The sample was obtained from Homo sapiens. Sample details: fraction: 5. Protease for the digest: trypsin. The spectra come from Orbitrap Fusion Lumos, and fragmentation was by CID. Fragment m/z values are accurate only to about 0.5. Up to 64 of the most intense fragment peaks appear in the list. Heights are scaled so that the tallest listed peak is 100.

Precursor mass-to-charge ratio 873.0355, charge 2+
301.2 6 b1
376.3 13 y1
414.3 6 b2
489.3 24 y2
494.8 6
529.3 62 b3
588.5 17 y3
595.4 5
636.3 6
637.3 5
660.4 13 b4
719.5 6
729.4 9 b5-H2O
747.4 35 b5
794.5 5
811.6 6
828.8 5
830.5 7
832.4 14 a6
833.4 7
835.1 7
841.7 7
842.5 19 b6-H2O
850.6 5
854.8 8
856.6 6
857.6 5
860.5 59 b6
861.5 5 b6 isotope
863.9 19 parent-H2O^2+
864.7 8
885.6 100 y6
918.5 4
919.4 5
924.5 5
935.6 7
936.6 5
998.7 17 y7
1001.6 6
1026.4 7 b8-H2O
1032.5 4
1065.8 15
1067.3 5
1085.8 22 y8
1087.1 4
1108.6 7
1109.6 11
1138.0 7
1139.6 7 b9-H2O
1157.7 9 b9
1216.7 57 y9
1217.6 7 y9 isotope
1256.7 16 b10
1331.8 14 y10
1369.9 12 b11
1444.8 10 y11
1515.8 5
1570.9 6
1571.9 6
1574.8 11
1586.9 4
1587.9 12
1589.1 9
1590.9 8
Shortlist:
#1 (+229.16)-ALDMSLPSLVLK(+229.16), very strong
Modified residues: a TMT 6/10/11-plex tag on the N-terminus and a TMT 6/10/11-plex tag on K12; Precursor error: -0.6 ppm; Matched intensity: 70%; Bonds covered: 9 of 11; Protein: Tyrosine-protein phosphatase non-receptor type 13 (PTPN13, Q12923); Protein's organism: Homo sapiens; Order not shown by the fragments: P7-L9